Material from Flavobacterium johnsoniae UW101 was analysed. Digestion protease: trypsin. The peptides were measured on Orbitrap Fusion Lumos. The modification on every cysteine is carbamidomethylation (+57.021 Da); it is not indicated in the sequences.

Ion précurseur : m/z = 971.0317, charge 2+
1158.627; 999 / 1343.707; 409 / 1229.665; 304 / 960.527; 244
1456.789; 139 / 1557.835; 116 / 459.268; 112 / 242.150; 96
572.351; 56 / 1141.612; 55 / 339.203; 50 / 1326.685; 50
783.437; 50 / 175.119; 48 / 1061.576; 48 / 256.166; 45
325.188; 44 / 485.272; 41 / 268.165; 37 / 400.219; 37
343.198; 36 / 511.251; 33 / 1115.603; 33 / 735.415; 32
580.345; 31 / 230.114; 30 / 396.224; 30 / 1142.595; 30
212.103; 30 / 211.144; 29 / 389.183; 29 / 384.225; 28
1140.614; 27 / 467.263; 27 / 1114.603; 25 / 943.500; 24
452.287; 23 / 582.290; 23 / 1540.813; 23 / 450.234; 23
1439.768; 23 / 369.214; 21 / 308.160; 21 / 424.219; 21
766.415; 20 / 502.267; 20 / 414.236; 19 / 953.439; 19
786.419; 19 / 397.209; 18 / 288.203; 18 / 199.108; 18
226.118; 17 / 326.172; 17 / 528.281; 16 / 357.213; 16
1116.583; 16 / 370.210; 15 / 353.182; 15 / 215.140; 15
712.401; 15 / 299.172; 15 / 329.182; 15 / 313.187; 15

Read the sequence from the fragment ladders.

Precursor neutral mass is 1940.049 Da (m/z 971.0317, charge state 2+).

y series, C-terminal end first, starting from the mass of water plus a proton (19.018):
y1 175.119: +156.101 = R
y2 288.203: +113.084 = L/I
y4 459.268: +171.065 = a gap that fits G + N (order open)
y5 572.351: +113.083 = L/I
y6 735.415: +163.064 = Y
y8 960.527: +225.112 = a gap that fits P + Q (order open)
y9 1061.576: +101.049 = T
y10 1158.627: +97.051 = P
y11 1229.665: +71.038 = A
y12 1343.707: +114.042 = N
y13 1456.789: +113.082 = L/I
y14 1557.835: +101.046 = T
Going from the last y ion to the whole peptide (MH+): 383.22 = an unresolved gap

b ladder, starting at 1.007 for a proton, read from the N-terminus:
b 256.166: +255.159 = a gap that fits R + V (order open)
b 384.225: +128.059 = Q
b 485.272: +101.047 = T
b 712.401: +227.129 = a gap that fits A + R, or L/I + N, or Q + V (order open)
b 783.437: +71.036 = A

Partial sequence: [255.159]QTLNAPT[225.112]YL[171.065]LR. L is written for L/I.

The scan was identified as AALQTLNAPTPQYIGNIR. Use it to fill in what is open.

AAL weighs 255.158, for the gap of 255.159.
PQ weighs 225.111, for the gap of 225.112.
GN weighs 171.064, for the gap of 171.065.
Peptide mass: 1940.048 Da (calculated).

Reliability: 0.99
Labelled peaks: y(1) = 175.119 | internal PT = 199.108 | internal QT-18 = 212.103 | internal TL = 215.140 | internal PQ = 226.118 | internal QT = 230.114 | internal LQ = 242.150 | b(3) = 256.166 | y(2) = 288.203 | internal LNA = 299.172 | internal ALQ = 313.187 | internal LQT-18 = 325.188 | internal TLN = 329.182 | internal LQT = 343.198 | b(4) = 384.225 | internal PQY = 389.183 | internal LNAP = 396.224 | internal TLNA = 400.219 | internal ALQT = 414.236 | internal PTPQ = 424.219 | y(4) = 459.268 | b(5)-18 = 467.263 | b(5) = 485.272 | internal PQYI = 502.267 | y(5) = 572.351 | b(6)-18 = 580.345 | b(7) = 712.401 | y(6) = 735.415 | b(8)-17 = 766.415 | b(8) = 783.437 | y(8)-17 = 943.500 | y(8) = 960.527 | y(9) = 1061.576 | y(10)-18 = 1140.614 | y(10) = 1158.627 | y(11) = 1229.665 | y(12)-17 = 1326.685 | y(12) = 1343.707 | y(13)-17 = 1439.768 | y(13) = 1456.789 | y(14)-17 = 1540.813 | y(14) = 1557.835